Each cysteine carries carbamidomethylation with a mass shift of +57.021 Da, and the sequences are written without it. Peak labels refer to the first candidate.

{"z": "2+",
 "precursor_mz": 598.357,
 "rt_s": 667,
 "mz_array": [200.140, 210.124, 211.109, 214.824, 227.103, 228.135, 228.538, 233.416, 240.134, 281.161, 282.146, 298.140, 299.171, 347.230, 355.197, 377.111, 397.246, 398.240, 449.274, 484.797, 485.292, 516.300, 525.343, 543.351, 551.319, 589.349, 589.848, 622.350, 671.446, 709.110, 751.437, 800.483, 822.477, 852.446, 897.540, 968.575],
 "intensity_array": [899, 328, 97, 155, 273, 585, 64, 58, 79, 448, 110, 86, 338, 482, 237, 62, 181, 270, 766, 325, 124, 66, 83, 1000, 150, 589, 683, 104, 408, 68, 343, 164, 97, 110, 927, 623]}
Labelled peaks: a(2) (200.140), b(2)-18 (210.124), b(2)-17 (211.109), internal PE (227.103), b(2) (228.135), b(3)-18 (281.161), b(3)-17 (282.146), internal APE (298.140), b(3) (299.171), y(2) (347.230), internal PEK (355.197), internal PVK[+72.0211] (397.246), y(7)^2 (449.274), y(8)^2 (484.797), b(9)-18^2 (516.300), y(4)-18 (525.343), y(4) (543.351), internal PEKPV (551.319), parent-18^2 (589.349), parent-17^2 (589.848), y(5) (671.446), internal PEKPVK[+72.0211] (751.437), y(6) (800.483), y(7) (897.540), y(8) (968.575)
Rank 1: QVAPEKPVK[+72.0211]K
Confidence: 0.70
Other candidates: none in contention
Precursor neutral mass: 1194.699 Da

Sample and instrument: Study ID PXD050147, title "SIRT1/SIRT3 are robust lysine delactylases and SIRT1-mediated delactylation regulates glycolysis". Taxonomy: Homo sapiens. Experimental condition: strain: HepG2; material: cells; health: hepatoblastoma; genotype: SIRT1 knockout; extract: lysine lactylation peptide enrichment (pan anti-Kla). Proteins were subjected to digestion with trypsin. The spectra come from Q Exactive HF, and fragmentation was by HCD.